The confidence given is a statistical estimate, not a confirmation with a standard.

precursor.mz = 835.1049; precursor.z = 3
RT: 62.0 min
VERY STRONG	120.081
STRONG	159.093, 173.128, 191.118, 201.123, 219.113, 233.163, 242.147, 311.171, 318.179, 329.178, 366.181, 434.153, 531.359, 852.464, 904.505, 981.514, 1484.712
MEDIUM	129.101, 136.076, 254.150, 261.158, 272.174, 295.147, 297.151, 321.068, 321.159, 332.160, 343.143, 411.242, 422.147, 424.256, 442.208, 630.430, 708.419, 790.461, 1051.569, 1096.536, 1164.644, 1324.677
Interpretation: AFFLGAISIVC(+57.02)C(+57.02)LFNC(+57.02)VGKAKK
Confidence: 0.90
Mass error: -0.8 ppm; Share of listed intensity explained: 66%; Bond coverage: 10 of 21; Taxon: Oryctolagus cuniculus; Observed mass: 2502.293 Da; Order not fixed by the main ion series: A1-F2, L4-V10, G18-K22
Explained peaks: {"Imm-F": 120.081, "a2": 191.118, "b2": 219.113, "internal IS": 201.123, "y12": 1484.712, "y5": 531.359, "y8": 904.505, "b3": 366.181, "internal FL-28": 233.163, "internal FLG": 318.179, "internal IS-28": 173.128, "internal LGA": 242.147, "internal C(+57.02)C(+57.02)L": 434.153, "y11": 1324.677, "internal C(+57.02)C(+57.02)": 321.068, "y1-18": 129.101, "internal FL": 261.158, "y9": 1051.569, "y7": 790.461, "y10": 1164.644, "internal FNC(+57.02)": 422.147, "y6": 630.430}

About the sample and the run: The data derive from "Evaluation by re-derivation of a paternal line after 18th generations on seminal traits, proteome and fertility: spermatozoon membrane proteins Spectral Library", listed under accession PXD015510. In terms of species, the sample is from Oryctolagus cuniculus cuniculus. Experimental condition: strain: paternal line R; material: spermatozoa. Digest: trypsin. Spectra from TripleTOF 5600.